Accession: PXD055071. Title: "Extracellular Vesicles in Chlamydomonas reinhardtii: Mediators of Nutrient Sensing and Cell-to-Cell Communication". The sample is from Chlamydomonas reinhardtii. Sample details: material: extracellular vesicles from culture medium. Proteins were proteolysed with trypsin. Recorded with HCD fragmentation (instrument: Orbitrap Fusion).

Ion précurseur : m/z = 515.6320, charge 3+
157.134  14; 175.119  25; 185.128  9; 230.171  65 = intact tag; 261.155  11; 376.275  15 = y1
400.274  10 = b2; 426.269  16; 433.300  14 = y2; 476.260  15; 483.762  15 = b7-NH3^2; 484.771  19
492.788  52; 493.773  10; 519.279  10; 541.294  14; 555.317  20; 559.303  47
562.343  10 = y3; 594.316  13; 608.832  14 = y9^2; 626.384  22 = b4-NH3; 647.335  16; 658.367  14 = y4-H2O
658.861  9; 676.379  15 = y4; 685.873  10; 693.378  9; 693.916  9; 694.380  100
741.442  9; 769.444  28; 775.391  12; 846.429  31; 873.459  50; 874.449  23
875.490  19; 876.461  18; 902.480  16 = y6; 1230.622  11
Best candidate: (tmt)-VASRPENEGK(tmt) (prob. 99%)
Mods: a TMT 6/10/11-plex tag on the N-terminus and a TMT 6/10/11-plex tag on K10
Formula: C60[13C]8H115N17[15N]2O21
Error: +1.1 ppm
Matched intensity: 25%
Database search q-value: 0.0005
Precursor neutral mass: 1543.874 Da